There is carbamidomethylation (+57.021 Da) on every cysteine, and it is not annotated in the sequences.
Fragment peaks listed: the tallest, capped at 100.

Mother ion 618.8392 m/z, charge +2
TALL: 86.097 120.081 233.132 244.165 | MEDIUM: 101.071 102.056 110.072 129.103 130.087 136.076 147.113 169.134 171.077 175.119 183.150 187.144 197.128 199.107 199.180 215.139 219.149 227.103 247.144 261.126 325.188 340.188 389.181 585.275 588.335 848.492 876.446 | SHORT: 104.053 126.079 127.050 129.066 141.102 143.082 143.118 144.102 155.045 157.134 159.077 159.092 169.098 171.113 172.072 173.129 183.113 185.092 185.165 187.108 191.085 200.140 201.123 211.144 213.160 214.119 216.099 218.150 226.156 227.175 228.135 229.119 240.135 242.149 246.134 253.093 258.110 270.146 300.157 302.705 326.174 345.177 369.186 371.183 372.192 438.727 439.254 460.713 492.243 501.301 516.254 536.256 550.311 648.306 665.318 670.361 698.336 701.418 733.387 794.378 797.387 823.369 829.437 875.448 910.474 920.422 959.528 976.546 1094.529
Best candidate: M(+15.99)LQFISSGLPK 99%
PTMs: oxidation on M1
Elemental formula: C56H93N13O16S
Error: +4.4 ppm
Explained intensity: 46%
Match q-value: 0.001
Taxon: Caenorhabditis elegans
Observed mass: 1235.664 Da
Annotated peaks:
86.097 L/I immonium
101.071 Q immonium
104.053 M immonium
120.081 F immonium
129.103 y1-H2O
130.087 y1-NH3
147.113 y1
197.128 b2-CH4SO
226.156 y2-H2O
233.132 a2
242.149 y5-H2O(2+)
244.165 y2
261.126 b2
325.188 b3-CH4SO
345.177 internal-ISSG
389.181 b3
501.301 y5
536.256 b4
588.335 y6
701.418 y7
848.492 y8
976.546 y9

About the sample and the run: Species listed for the study: Caenorhabditis elegans and Homo sapiens. Digestion protease: trypsin. For these measurements the instrument was Q Exactive HF and fragmentation was done by HCD.